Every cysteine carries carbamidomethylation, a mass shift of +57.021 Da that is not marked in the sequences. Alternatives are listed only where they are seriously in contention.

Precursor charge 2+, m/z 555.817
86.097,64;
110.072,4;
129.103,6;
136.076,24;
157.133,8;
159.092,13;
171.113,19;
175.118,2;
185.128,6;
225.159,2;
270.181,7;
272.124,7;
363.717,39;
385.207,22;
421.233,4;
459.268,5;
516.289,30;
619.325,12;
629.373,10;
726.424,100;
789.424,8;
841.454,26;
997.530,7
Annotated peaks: [(175.118, "y_1 +R"), (459.268, "y_5"), (516.289, "y_6 +G"), (629.373, "y_7 +L"), (726.424, "y_8 +P"), (363.717, "y_8^2"), (841.454, "y_9 +D"), (421.233, "y_9^2"), (171.113, "b_2 +LG"), (270.181, "b_3 +V"), (385.207, "b_4 +D"), (272.124, "internal GVD"), (86.097, "imm. L/I")]
Best match: LGVDPLGGAGVR
Probability: 0.99
Molecular formula: C48H83N15O15; Explained intensity: 79%; Cleavages seen: 7 of 11; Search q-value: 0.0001; Organism: Pseudomonas putida

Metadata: Sample organism: Pseudomonas putida KT2440. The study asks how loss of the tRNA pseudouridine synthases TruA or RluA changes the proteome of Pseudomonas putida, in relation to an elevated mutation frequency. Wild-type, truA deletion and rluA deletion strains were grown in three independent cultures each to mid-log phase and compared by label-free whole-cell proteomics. Recorded for this sample: strain: PaW85 (KT2440 isogenic); material: whole cells; genotype: truA deletion; medium: M9 glucose + casamino acids; time: mid-log phase. Digestion protease: trypsin. Instrument used: LTQ Orbitrap XL.